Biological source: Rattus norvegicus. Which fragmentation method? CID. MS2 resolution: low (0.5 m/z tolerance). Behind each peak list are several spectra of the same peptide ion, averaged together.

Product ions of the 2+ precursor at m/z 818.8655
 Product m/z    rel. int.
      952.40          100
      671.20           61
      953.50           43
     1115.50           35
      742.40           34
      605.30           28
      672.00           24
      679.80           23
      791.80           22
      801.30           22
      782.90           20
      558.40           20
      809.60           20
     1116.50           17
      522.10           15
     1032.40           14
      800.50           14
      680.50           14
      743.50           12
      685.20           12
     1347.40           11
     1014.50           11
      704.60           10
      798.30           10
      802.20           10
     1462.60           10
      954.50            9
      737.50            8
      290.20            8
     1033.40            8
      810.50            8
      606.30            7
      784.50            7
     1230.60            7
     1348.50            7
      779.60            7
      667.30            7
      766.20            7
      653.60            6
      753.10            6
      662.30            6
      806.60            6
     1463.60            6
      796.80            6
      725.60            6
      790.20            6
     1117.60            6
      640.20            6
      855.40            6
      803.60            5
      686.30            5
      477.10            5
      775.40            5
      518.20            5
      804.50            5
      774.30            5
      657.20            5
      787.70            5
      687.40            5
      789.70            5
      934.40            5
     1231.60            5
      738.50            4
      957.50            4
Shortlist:
* YDQDYPIHSVEDR: 99%
Modifications: none; Chemical formula: C71H101N19O26; Calculated mass: 1635.7165 Da; Explained intensity: 59%; Protein: Glycine amidinotransferase, mitochondrial (Gatm, P50442); Residues: 223-235; Order not fixed by the main ion series: V10-E11
Fragment ions: 290.20: y(2), 518.20: y(4), 522.10: b(4), 558.40: y(9) 2+, 605.30: y(5), 606.30: y(5) 13C, 657.20: a(5), 667.30: b(5)-H2O, 679.80: y(11) 2+, 685.20: b(5), 686.30: b(5) 13C, 737.50: y(12) 2+, 742.40: y(6), 743.50: y(6) 13C, 809.60: p-H2O 2+, 855.40: y(7), 934.40: y(8)-H2O, 952.40: y(8), 953.50: y(8) 13C, 1014.50: b(8)-H2O, 1032.40: b(8), 1033.40: b(8) 13C, 1115.50: y(9), 1116.50: y(9) 13C, 1230.60: y(10), 1231.60: y(10) 13C, 1347.40: b(11), 1348.50: b(11) 13C, 1462.60: b(12), 1463.60: b(12) 13C